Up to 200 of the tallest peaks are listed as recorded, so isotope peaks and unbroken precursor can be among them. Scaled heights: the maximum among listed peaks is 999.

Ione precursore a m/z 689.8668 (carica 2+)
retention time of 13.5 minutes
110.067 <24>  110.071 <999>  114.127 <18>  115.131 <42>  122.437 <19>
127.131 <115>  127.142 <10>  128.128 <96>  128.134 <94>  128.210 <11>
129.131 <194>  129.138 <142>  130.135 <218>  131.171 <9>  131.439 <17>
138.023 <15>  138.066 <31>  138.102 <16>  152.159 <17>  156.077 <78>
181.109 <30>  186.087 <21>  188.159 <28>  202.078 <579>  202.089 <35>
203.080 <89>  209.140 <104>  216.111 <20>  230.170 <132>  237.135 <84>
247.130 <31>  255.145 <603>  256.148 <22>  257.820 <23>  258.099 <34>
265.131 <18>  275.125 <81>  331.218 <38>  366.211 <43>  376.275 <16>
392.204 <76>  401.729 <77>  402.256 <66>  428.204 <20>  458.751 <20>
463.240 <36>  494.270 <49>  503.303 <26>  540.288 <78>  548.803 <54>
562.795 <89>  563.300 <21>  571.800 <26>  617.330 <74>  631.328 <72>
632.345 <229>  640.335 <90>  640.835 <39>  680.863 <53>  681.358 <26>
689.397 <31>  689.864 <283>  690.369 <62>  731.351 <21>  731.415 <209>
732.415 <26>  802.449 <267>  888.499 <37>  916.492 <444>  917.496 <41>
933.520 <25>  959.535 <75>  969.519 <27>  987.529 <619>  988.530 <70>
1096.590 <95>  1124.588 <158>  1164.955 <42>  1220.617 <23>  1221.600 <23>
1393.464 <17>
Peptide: (tmt)-TATEVANAHHV - very high, 99%
Modified residues: a TMT 6/10/11-plex tag on the N-terminus | Chemical formula: C56[13C]4H96N17[15N]O19 | Theoretical neutral mass: 1377.7204 Da | Matched intensity: 75% | Bond coverage: 10 of 10 | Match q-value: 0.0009 | Peptide ends: one end was not made by the enzyme | Residues the ladder does not order: none
Interpreted peaks: 255.145 y2, 392.204 y3, 463.240 y4, 331.218 b1, 402.256 b2, 503.303 b3, 632.345 b4, 731.415 b5, 802.449 b6, 916.492 b7, 987.529 b8, 1124.588 b9, 562.795 b9²⁺, 631.328 b10²⁺, 237.135 y2-H2O, 969.519 b8-H2O, 888.499 a7, 959.535 a8, 1096.590 a9, 680.863 precursor-H2O²⁺, 689.864 precursor²⁺, 186.087 AN internal, 247.130 HH-CO internal, 275.125 HH internal, 110.071 Imm-H, 230.170 intact tag, 127.131 tag reporter, 128.128 tag reporter, 128.134 tag reporter, 129.131 tag reporter, 129.138 tag reporter, 130.135 tag reporter, 256.148 y2 isotope, 563.300 b9²⁺ isotope, 681.358 precursor-H2O²⁺ isotope, 690.369 precursor²⁺ isotope, 732.415 b5 isotope, 917.496 b7 isotope, 988.530 b8 isotope

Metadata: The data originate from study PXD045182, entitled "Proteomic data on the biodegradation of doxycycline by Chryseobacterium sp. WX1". The sample was sourced from Chryseobacterium sp. P567. Experimental condition: strain: WX1; material: cells; time: 24 h; medium: doxycycline degradation medium. The enzyme used for digestion was trypsin. These are HCD spectra acquired on Orbitrap Exploris 480.